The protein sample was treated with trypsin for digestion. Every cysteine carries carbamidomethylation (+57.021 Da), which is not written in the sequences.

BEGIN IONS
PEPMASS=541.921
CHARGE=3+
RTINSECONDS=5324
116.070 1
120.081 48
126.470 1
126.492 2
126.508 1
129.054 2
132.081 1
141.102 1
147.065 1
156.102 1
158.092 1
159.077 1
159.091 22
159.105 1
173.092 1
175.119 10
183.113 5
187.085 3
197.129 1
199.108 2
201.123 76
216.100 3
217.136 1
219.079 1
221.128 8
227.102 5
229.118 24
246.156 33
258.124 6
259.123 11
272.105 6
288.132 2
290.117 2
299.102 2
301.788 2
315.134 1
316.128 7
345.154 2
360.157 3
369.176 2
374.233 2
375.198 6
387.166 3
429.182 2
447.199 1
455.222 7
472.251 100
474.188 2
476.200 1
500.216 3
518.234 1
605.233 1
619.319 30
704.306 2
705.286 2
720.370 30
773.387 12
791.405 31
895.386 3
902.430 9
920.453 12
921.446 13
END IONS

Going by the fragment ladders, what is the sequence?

Converting the precursor at m/z 541.921 (3+) to neutral mass gives 1622.741 Da.

Series: y; read from: C-terminus; start: water plus a proton (19.018):
y1 175.119: +156.101 = R
y2 246.156: +71.037 = A
y3 375.198: +129.042 = E
y4 472.251: +97.053 = P
y5 619.319: +147.068 = F
y6 720.370: +101.051 = T
y7 791.405: +71.035 = A
y8 920.453: +129.048 = E
Subtract the last y ion from the whole peptide (MH+): 703.30 = an unread stretch

With a proton (1.007) as the starting point, the b ladder from the N-terminus reads:
b2 229.118: +228.111 = maybe D + L/I, or E + V, or M + P; order not shown
b3 360.157: +131.039 = M
b5 518.234: +158.077 = maybe A + S, or G + T; order not shown
b6 704.306: +186.072 = W

Putting the steps together: {228.111}M{158.077}WEATFPEAR. This is not a full sequence.

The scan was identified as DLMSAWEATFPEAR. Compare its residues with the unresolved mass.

DL accounts for the 228.111 gap (calc. 228.111).
SA accounts for the 158.077 gap (calc. 158.069).
The peptide's calculated mass is 1622.740 Da.

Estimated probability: 0.99
Fragment ions:
* 175.119 = y(1)
* 246.156 = y(2)
* 375.198 = y(3)
* 472.251 = y(4)
* 619.319 = y(5)
* 720.370 = y(6)
* 791.405 = y(7)
* 920.453 = y(8)
* 229.118 = b(2)
* 360.157 = b(3)
* 518.234 = b(5)
* 704.306 = b(6)
* 158.092 = y(1)-NH3
* 455.222 = y(4)-NH3
* 773.387 = y(7)-H2O
* 902.430 = y(8)-H2O
* 429.182 = b(4)-H2O
* 500.216 = b(5)-H2O
* 201.123 = a(2)
* 159.077 = internal SA
* 173.092 = internal AT
* 199.108 = internal PE-CO
* 219.079 = internal MS
* 227.102 = internal PE
* 258.124 = internal AW
* 272.105 = internal MSA-H2O
* 288.132 = internal WE-CO
* 290.117 = internal MSA
* 316.128 = internal WE
* 345.154 = internal SAW
* 387.166 = internal AWE
* 120.081 = imm F
* 159.091 = imm W